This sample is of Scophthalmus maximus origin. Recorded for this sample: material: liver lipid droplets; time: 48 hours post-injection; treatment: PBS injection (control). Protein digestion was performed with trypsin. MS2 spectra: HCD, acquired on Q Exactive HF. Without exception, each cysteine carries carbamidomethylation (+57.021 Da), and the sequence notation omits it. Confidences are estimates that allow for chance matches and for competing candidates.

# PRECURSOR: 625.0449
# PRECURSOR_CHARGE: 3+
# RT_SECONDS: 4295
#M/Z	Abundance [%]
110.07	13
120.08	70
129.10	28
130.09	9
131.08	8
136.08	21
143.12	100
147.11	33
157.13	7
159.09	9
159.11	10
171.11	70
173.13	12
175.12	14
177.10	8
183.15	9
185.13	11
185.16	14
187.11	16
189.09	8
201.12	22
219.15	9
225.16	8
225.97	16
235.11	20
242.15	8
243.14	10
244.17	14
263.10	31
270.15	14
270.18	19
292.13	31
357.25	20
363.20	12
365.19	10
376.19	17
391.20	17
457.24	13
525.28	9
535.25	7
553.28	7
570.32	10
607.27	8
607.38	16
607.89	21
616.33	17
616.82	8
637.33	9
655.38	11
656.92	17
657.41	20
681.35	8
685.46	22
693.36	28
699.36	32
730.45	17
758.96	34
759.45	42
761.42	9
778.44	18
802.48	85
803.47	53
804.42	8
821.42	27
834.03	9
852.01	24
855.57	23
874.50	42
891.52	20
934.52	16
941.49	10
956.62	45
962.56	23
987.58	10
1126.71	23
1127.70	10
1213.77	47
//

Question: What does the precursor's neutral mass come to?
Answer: By the relation M = (m/z − 1.00728) × 3, M is 1872.113 Da.

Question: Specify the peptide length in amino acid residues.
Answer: Its length is 19 residues.

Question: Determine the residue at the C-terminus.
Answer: Lysine (K)

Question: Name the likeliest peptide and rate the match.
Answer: GLVSGFVSGITGIVTKPIK (99%)

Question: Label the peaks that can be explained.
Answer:
120.08 → imm F
129.10 → y(1)-H2O
130.09 → y(1)-NH3
143.12 → a(2)
147.11 → y(1)
159.11 → VS-CO internal
171.11 → b(2)
173.13 → VT-CO internal
187.11 → VS internal
201.12 → VT internal
270.18 → b(3)
292.13 → SGF internal
357.25 → y(3)
391.20 → VSGF internal
607.38 → y(12) 2+
656.92 → y(13) 2+
657.41 → y(13) 2+ iso1
685.46 → y(6)
730.45 → y(14) 2+
758.96 → y(15) 2+
802.48 → y(16) 2+
804.42 → b(9)
852.01 → y(17) 2+
855.57 → y(8)
956.62 → y(9)
1126.71 → y(11)
1213.77 → y(12)

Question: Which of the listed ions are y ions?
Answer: y1, y3, y6, y8, y9, y11, y12, y13, y14, y15, y16 and y17.